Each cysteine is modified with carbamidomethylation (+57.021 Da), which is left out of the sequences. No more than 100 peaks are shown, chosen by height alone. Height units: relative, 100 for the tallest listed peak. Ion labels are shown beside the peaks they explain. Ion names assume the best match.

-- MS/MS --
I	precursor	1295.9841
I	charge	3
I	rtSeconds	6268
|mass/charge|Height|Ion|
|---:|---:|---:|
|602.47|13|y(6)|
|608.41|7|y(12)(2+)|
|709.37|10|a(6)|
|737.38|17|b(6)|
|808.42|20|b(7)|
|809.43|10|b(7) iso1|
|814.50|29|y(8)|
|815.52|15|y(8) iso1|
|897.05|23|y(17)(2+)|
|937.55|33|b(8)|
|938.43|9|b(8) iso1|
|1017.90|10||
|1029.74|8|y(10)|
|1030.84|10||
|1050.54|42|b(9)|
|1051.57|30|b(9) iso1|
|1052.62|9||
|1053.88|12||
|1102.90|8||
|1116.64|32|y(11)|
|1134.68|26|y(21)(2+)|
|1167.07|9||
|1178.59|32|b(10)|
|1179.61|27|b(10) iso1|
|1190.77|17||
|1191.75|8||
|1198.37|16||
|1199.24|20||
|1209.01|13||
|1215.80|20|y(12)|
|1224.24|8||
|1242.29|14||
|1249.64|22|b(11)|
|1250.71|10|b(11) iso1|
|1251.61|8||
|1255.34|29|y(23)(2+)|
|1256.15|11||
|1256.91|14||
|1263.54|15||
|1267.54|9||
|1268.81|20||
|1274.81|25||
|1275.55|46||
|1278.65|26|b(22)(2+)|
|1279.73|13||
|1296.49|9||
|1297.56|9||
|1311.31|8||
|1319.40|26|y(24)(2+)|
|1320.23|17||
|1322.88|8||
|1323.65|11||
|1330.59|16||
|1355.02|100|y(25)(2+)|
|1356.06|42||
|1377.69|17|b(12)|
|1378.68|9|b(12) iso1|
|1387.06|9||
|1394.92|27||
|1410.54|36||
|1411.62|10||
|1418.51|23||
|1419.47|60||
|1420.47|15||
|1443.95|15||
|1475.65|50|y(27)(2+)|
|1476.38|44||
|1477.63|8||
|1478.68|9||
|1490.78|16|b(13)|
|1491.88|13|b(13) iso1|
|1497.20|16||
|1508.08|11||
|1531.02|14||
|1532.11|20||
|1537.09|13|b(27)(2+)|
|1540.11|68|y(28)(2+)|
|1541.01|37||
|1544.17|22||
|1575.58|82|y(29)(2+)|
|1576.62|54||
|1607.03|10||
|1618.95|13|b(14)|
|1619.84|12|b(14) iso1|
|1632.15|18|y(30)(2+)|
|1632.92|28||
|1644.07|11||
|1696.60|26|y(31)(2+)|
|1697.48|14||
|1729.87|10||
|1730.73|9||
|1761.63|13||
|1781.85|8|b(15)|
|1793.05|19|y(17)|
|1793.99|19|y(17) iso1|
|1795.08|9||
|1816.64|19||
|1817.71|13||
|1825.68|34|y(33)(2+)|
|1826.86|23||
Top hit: VHEEEIAELQAQIQYAQISVEM[Oxidation]DVSSKPDLSAALK
Chance of being right: 0.99
PTMs: oxidation on M22
Formula: C168H273N43O60S
Explained intensity: 50%
Backbone bonds with an ion: 20 of 34
Measured neutral mass: 3884.930 Da
Residues whose order the peaks leave open: V1-H2, A16-I18, S19-M22, S26-K27, P28-D29, L30-K35

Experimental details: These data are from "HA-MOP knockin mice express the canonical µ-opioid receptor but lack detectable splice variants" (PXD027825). The sample was sourced from Mus musculus. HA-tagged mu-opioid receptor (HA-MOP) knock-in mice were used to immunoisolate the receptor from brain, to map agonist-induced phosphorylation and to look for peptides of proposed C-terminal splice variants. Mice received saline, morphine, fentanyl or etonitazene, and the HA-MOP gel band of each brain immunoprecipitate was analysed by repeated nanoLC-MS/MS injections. Proteins were proteolysed with trypsin. Acquisition: CID on LTQ Orbitrap Velos. MS2 resolution: low (0.5 m/z tolerance).